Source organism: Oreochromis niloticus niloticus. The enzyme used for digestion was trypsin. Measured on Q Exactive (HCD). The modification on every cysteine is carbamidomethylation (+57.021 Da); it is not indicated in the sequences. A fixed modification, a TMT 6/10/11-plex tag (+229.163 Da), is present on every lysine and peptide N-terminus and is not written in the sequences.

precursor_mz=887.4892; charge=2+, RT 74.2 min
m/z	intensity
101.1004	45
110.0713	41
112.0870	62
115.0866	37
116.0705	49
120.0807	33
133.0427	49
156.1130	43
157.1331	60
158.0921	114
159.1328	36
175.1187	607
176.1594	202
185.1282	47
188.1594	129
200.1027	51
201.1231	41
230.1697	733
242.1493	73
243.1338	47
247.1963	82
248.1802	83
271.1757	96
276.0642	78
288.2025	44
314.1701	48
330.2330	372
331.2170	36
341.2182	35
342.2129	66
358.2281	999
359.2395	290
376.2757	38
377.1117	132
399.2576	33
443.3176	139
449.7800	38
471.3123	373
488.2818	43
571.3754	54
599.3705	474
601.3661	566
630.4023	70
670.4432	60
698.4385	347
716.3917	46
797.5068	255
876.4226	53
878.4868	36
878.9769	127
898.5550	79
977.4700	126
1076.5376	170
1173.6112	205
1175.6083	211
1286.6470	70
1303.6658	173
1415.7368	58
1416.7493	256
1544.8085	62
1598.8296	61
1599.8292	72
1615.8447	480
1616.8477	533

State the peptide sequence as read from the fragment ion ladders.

Precursor m/z = 887.4892, charge = 2+, neutral mass = 1772.964 Da.

Starting from water plus a proton (19.018), the y series reads from the C-terminus:
y1 175.1187: +156.1009 = R
y2 288.2025: +113.0838 = L/I
y3 359.2395: +71.0370 = A
y4 488.2818: +129.0423 = E
y5 601.3661: +113.0843 = L/I
y6 716.3917: +115.0256 = D
y7 876.4226: +160.0309 = C(+57.02)
y8 977.4700: +101.0474 = T
y9 1076.5376: +99.0676 = V
y10 1175.6083: +99.0707 = V
y11 1303.6658: +128.0575 = Q
y12 1416.7493: +113.0835 = L/I
From the final y ion to the full peptide (MH+): 357.22 = Q with the terminal +229.16

b series, N-terminal residue first, counted from a proton (1.007):
b1 358.2281: +357.2208 = Q with the terminal +229.16
b2 471.3123: +113.0842 = L/I
b3 599.3705: +128.0582 = Q
b4 698.4385: +99.0680 = V
b5 797.5068: +99.0683 = V
b6 898.5550: +101.0482 = T
b8 1173.6112: +275.0562 = possibly C(+57.02) + D (order not shown)
b10 1415.7368: +242.1256 = possibly E + L/I (order not shown)
Subtract the last b ion from the whole peptide (MH+, less water): 340.22 = residues not identified by this step

Calculated mass 1772.966 Da; matched peptide QIQVVTCDLEALR. The steps do not tell L from I, so the letters chosen there are not shown by the ladders.

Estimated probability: 0.99
Ion assignments: Imm-R-17 (112.0870), Imm-C(cam) (133.0427), int(AL-28) (157.1331), y1-17 (158.0921), y1 (175.1187), int(AL) (185.1282), int(VT) (201.1231), tag ion (230.1697), int(IQ) (242.1493), int(LE) (243.1338), y2-17 (271.1757), int(CD) (276.0642), y2 (288.2025), int(LEA) (314.1701), a1 (330.2330), int(IQV) (341.2182), y3-17 (342.2129), b1 (358.2281), y3 (359.2395), int(TCD) (377.1117), a2 (443.3176), b2 (471.3123), y4 (488.2818), a3 (571.3754), b3 (599.3705), y5 (601.3661), a4 (670.4432), b4 (698.4385), y6 (716.3917), b5 (797.5068), y7 (876.4226), p-18^2 (878.4868), p-17^2 (878.9769), b6 (898.5550), y8 (977.4700), y9 (1076.5376), b8 (1173.6112), y10 (1175.6083), y11-17 (1286.6470), y11 (1303.6658), b10 (1415.7368), y12 (1416.7493)